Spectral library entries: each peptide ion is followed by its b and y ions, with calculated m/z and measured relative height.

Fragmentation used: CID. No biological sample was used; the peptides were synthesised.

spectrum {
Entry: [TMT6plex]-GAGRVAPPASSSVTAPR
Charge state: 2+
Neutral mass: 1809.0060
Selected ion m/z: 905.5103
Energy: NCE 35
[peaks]
'272.172': 6 (y2) | '287.192': 3 (b1) | '343.209': 6 (y3) | '358.229': 6 (b2) | '415.250': 5 (b3) |
'444.257': 7 (y4) | '468.285': 2 (b8(2+)) | '503.803': 2 (b9(2+)) | '535.285': 1 (y11(2+)) | '543.325': 7 (y5) |
'547.319': 2 (b10(2+)) | '570.804': 2 (y12(2+)) | '571.351': 35 (b4) | '590.835': 8 (b11(2+)) | '620.338': 4 (y13(2+)) |
'630.357': 7 (y6) | '634.351': 33 (b12(2+)) | '670.420': 16 (b5) | '683.886': 22 (b13(2+)) | '698.389': 8 (y14(2+)) |
'717.389': 8 (y7) | '726.900': 10 (y15(2+)) | '734.409': 73 (b14(2+)) | '741.457': 42 (b6) | '762.418': 7 (y16(2+)) |
'769.928': 57 (b15(2+)) | '804.421': 7 (y8) | '818.454': 22 (b16(2+)) | '838.510': 4 (b7) | '875.458': 63 (y9) |
'935.562': 1 (b8) | '972.511': 10 (y10) | '1006.600': 6 (b9) | '1069.564': 100 (y11) | '1093.632': 4 (b10) |
'1140.601': 55 (y12) | '1180.664': 5 (b11) | '1239.669': 56 (y13) | '1267.696': 6 (b12) | '1366.764': 14 (b13) |
'1467.812': 11 (b14) | '1538.849': 35 (b15) | '1635.902': 13 (b16)
}

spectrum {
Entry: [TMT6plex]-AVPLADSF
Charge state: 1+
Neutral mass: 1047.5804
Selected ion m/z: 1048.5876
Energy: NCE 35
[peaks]
'301.207': 19 (b1) | '400.276': 100 (b2) | '497.328': 6 (b3) | '610.413': 21 (b4) | '649.319': 31 (y6) |
'681.450': 21 (b5) | '748.388': 8 (y7) | '796.477': 73 (b6) | '883.509': 12 (b7)
}

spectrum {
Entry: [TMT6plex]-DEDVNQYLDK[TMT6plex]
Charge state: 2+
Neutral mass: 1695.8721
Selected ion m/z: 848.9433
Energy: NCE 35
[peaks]
'345.197': 16 (b1) | '376.276': 80 (y1) | '474.240': 16 (b2) | '491.303': 20 (y2) | '589.267': 100 (b3) |
'604.387': 18 (y3) | '688.335': 21 (b4) | '767.450': 23 (y4) | '802.378': 19 (b5) | '895.509': 9 (y5) |
'930.437': 26 (b6) | '1009.552': 27 (y6) | '1093.500': 21 (b7) | '1108.620': 65 (y7) | '1206.584': 19 (b8) |
'1223.647': 17 (y8) | '1321.611': 85 (b9) | '1352.690': 10 (y9)
}

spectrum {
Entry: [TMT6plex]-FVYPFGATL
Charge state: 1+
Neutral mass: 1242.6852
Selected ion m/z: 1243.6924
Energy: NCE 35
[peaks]
'377.239': 11 (b1) | '476.307': 40 (b2) | '508.277': 1 (y5) | '605.329': 18 (y6) | '639.370': 100 (b3) |
'736.423': 5 (b4) | '768.393': 19 (y7) | '867.461': 2 (y8) | '883.492': 27 (b5) | '940.513': 32 (b6) |
'1011.550': 64 (b7) | '1112.598': 43 (b8)
}

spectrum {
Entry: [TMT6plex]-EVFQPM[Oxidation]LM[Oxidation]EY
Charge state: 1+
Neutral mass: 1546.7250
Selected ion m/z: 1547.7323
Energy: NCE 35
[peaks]
'458.281': 5 (b2) | '605.350': 13 (b3) | '733.408': 100 (b4) | '815.331': 25 (y6) | '830.461': 3 (b5) |
'943.390': 2 (y7) | '977.496': 10 (b6) | '1090.580': 25 (b7) | '1189.527': 3 (y9) | '1237.616': 13 (b8) |
'1366.658': 30 (b9)
}

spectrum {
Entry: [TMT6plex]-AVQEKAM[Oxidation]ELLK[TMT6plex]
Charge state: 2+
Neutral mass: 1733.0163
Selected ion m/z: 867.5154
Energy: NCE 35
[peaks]
'301.207': 1 (b1) | '376.276': 100 (y1) | '393.240': 4 (b5(2+)) | '400.276': 6 (b2) | '475.283': 2 (y6(2+)) |
'489.360': 78 (y2) | '502.276': 3 (b7(2+)) | '566.797': 4 (b8(2+)) | '602.444': 49 (y3) | '603.852': 55 (y8(2+)) |
'623.339': 1 (b9(2+)) | '657.377': 2 (b4) | '667.881': 1 (y9(2+)) | '679.881': 7 (b10(2+)) | '731.486': 56 (y4) |
'785.472': 8 (b5) | '878.522': 1 (y5) | '949.559': 1 (y6) | '1003.544': 7 (b7) | '1132.587': 39 (b8) |
'1245.671': 55 (b9) | '1358.755': 65 (b10)
}

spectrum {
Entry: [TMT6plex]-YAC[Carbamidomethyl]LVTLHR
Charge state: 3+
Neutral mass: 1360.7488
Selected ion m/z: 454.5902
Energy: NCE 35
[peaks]
'156.593': 3 (y2(2+)) | '175.119': 16 (y1) | '213.135': 2 (y3(2+)) | '263.658': 12 (y4(2+)) | '312.178': 29 (y2) |
'313.193': 26 (y5(2+)) | '369.735': 18 (y6(2+)) | '393.234': 4 (b1) | '425.262': 32 (y3) | '449.750': 26 (y7(2+)) |
'464.271': 6 (b2) | '485.269': 3 (y8(2+)) | '526.310': 100 (y4) | '594.326': 58 (b8(2+)) | '624.301': 42 (b3) |
'625.378': 47 (y5) | '737.385': 49 (b4) | '738.462': 22 (y6) | '836.454': 9 (b5) | '937.501': 2 (b6) |
'1050.586': 1 (b7)
}

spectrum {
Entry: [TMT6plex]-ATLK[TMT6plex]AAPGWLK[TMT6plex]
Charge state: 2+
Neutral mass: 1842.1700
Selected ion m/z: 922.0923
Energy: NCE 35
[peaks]
'301.207': 2 (b1) | '376.276': 20 (y1) | '402.255': 7 (b2) | '472.321': 2 (b5(2+)) | '489.360': 12 (y2) |
'507.839': 4 (b6(2+)) | '515.339': 5 (b3) | '584.876': 3 (b8(2+)) | '664.926': 8 (y8(2+)) | '675.439': 7 (y3) |
'677.916': 9 (b9(2+)) | '721.468': 7 (y9(2+)) | '732.461': 8 (y4) | '734.458': 7 (b10(2+)) | '771.992': 27 (y10(2+)) |
'829.513': 100 (y5) | '872.597': 43 (b4) | '900.550': 51 (y6) | '943.634': 38 (b5) | '971.588': 27 (y7) |
'1014.671': 76 (b6) | '1111.724': 2 (b7) | '1168.745': 5 (b8) | '1328.845': 10 (y8) | '1354.825': 14 (b9) |
'1441.930': 3 (y9) | '1467.909': 21 (b10) | '1542.977': 4 (y10)
}

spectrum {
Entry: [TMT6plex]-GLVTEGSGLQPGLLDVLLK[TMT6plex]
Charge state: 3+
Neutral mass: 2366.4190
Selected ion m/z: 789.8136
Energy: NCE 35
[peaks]
'376.276': 100 (y1) | '489.360': 73 (y2) | '499.344': 8 (b3) | '598.894': 69 (y9(2+)) | '600.392': 12 (b4) |
'602.444': 50 (y3) | '701.512': 15 (y4) | '729.434': 8 (b5) | '816.539': 35 (y5) | '820.003': 8 (y14(2+)) |
'873.488': 8 (b7) | '884.525': 19 (y15(2+)) | '929.623': 19 (y6) | '930.509': 23 (b8) | '1041.125': 4 (y18(2+)) |
'1043.593': 15 (b9) | '1171.652': 77 (b10) | '1196.782': 31 (y9)
}

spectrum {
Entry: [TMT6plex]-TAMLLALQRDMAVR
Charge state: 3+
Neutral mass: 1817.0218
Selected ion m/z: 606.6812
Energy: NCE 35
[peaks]
'175.119': 4 (y1) | '274.187': 1 (y2) | '331.218': 3 (b1) | '345.224': 3 (y3) | '374.200': 1 (y6(2+)) |
'402.255': 4 (b2) | '438.229': 1 (y7(2+)) | '476.265': 44 (y4) | '494.771': 1 (y8(2+)) | '530.290': 3 (y9(2+)) |
'533.295': 13 (b3) | '586.832': 5 (y10(2+)) | '591.292': 13 (y5) | '614.376': 4 (b9(2+)) | '643.374': 3 (y11(2+)) |
'646.380': 26 (b4) | '671.889': 100 (b10(2+)) | '708.894': 6 (y12(2+)) | '737.410': 24 (b11(2+)) | '744.413': 12 (y13(2+)) |
'759.464': 18 (b5) | '772.928': 65 (b12(2+)) | '822.462': 49 (b13(2+)) | '830.501': 52 (b6) | '943.585': 4 (b7) |
'1071.643': 1 (b8)
}

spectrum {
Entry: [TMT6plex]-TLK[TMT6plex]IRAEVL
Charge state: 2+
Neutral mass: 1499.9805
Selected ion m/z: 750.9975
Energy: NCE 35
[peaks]
'231.170': 1 (y2) | '331.218': 4 (b1) | '444.302': 3 (b2) | '457.826': 3 (b4(2+)) | '529.350': 2 (y7(2+)) |
'535.876': 13 (b5(2+)) | '571.395': 7 (b6(2+)) | '585.892': 7 (y8(2+)) | '587.351': 9 (y5) | '635.916': 100 (b7(2+)) |
'685.450': 51 (b8(2+)) | '700.435': 14 (y6) | '801.560': 8 (b3) | '914.644': 3 (b4) | '1057.693': 7 (y7) |
'1170.777': 9 (y8) | '1270.825': 2 (b7)
}